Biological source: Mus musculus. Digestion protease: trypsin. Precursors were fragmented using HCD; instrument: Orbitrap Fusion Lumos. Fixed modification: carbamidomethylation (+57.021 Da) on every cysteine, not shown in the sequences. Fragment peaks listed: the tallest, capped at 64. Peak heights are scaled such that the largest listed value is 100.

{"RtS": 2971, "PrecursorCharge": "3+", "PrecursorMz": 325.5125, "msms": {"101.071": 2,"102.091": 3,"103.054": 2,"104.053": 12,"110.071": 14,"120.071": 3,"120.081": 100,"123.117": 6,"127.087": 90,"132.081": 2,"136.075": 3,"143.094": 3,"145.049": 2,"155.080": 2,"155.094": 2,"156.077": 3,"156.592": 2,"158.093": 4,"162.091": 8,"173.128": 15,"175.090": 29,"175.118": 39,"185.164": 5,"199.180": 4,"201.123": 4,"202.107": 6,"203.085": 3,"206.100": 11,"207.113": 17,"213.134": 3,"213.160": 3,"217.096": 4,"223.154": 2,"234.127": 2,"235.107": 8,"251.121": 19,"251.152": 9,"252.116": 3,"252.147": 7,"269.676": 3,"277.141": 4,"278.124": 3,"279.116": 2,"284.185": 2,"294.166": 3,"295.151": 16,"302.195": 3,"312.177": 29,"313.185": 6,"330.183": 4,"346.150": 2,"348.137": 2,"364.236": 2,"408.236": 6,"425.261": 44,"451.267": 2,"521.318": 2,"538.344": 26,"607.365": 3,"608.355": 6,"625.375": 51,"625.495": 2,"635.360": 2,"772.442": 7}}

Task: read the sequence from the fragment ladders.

The uncharged mass of the precursor at m/z 325.5125 (3+) is 973.516 Da.

Starting from water plus a proton (19.018), the y series reads from the C-terminus:
y1 175.118: +156.100 = R
y2 312.177: +137.059 = H
y3 425.261: +113.084 = L/I
y4 538.344: +113.083 = L/I
y5 625.375: +87.031 = S
y6 772.442: +147.067 = F
Last y ion to MH+: 202.08 = a gap that may be A + M, or T + T (this step gives no order)

From these steps alone: [202.08]FSLLHR. Leu and Ile weigh the same, so both are written L.

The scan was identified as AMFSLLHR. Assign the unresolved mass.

202.08: AM, 202.078 by calculation
Calculated mass 973.517 Da; observed 973.516 Da.

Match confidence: 99%
What each peak is: 104.05 (imm. M) | 110.07 (imm. H) | 120.08 (imm. F) | 156.59 (y2²⁺) | 158.09 (y1-NH3) | 173.13 (internal SL-CO) | 175.09 (a2) | 175.12 (y1) | 201.12 (internal SL) | 203.09 (b2) | 207.11 (internal FS-CO) | 213.13 (y3²⁺) | 217.10 (internal FS-H2O) | 235.11 (internal FS) | 251.12 (internal MF-CO) | 269.68 (y4²⁺) | 279.12 (internal MF) | 294.17 (y2-H2O) | 295.15 (y2-NH3) | 312.18 (y2) | 364.24 (internal LLH) | 408.24 (y3-NH3) | 425.26 (y3) | 451.27 (internal SLLH) | 521.32 (y4-NH3) | 538.34 (y4) | 607.37 (y5-H2O) | 608.36 (y5-NH3) | 625.38 (y5) | 772.44 (y6)